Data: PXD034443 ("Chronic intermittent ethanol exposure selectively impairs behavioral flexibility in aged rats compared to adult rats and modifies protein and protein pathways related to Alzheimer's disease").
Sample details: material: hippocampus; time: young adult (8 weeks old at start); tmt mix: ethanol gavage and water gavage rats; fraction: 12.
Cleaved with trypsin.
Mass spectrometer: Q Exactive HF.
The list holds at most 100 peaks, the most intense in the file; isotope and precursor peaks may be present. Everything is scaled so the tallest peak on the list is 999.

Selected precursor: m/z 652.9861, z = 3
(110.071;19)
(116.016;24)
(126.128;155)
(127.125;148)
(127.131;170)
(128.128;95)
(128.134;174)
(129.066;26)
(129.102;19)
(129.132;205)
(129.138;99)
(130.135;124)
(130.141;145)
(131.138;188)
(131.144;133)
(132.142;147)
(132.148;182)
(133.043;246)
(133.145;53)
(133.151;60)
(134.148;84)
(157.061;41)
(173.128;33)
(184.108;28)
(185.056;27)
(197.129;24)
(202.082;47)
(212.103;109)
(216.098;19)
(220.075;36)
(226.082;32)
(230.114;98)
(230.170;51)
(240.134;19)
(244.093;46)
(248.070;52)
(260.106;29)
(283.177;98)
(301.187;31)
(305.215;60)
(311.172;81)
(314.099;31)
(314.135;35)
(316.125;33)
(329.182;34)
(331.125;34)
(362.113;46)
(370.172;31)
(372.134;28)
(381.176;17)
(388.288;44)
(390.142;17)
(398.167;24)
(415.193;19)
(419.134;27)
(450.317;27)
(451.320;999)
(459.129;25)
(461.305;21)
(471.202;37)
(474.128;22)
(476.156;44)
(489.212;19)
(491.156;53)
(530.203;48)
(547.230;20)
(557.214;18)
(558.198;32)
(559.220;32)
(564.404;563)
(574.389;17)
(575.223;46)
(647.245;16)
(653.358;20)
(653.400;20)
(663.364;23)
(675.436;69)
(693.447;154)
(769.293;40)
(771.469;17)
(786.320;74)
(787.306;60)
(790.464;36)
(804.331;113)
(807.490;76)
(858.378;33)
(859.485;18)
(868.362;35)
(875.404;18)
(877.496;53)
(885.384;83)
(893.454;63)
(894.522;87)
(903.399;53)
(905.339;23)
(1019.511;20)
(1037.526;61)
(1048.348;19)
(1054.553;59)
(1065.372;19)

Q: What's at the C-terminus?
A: Lysine (K)

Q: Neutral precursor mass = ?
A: Take the m/z, subtract 1.00728, multiply what remains by 3, and you get 1955.936 Da.

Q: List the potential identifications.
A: AGTVC[Carbamidomethyl]SGNGVC[Carbamidomethyl]SNELK[TMTpro] - confident, 99%

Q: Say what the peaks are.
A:
| m/z | ion |
|---|---|
| 451.320 | y1 |
| 564.404 | y2 |
| 693.447 | y3 |
| 807.490 | y4 |
| 894.522 | y5 |
| 1054.553 | y6 |
| 230.114 | b3 |
| 329.182 | b4 |
| 489.212 | b5 |
| 804.331 | b9 |
| 903.399 | b10 |
| 675.436 | y3-H2O |
| 790.464 | y4-NH3 |
| 877.496 | y5-NH3 |
| 1037.526 | y6-NH3 |
| 212.103 | b3-H2O |
| 311.172 | b4-H2O |
| 471.202 | b5-H2O |
| 786.320 | b9-H2O |
| 787.306 | b9-NH3 |
| 885.384 | b10-H2O |
| 301.187 | a4 |
| 875.404 | a10 |
| 202.082 | internal-SN |
| 216.098 | internal-NE-CO |
| 220.075 | internal-C[Carbamidomethyl]S-CO |
| 226.082 | internal-NE-H2O |
| 244.093 | internal-NE |
| 248.070 | internal-C[Carbamidomethyl]S |
| 260.106 | internal-VC[Carbamidomethyl] |
| 316.125 | internal-SGNG |
| 331.125 | internal-SNE |
| 362.113 | internal-C[Carbamidomethyl]SN |
| 419.134 | internal-C[Carbamidomethyl]SGN |
| 491.156 | internal-C[Carbamidomethyl]SNE |
| 133.043 | C(cam) immonium |
| 305.215 | tag ion |
| 126.128 | reporter ion |
| 127.125 | reporter ion |
| 127.131 | reporter ion |
| 128.128 | reporter ion |
| 128.134 | reporter ion |
| 129.132 | reporter ion |
| 129.138 | reporter ion |
| 130.135 | reporter ion |
| 130.141 | reporter ion |
| 131.138 | reporter ion |
| 131.144 | reporter ion |
| 132.142 | reporter ion |
| 132.148 | reporter ion |
| 133.145 | reporter ion |
| 133.151 | reporter ion |
| 134.148 | reporter ion |

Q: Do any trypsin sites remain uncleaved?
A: Zero.

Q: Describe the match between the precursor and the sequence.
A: By calculation the m/z is 652.9861, which means an error of 0.0 ppm.

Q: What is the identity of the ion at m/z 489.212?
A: The identity of the m/z 489.212 peak is b5: the first 5 residues (AGTVC), charge 1+.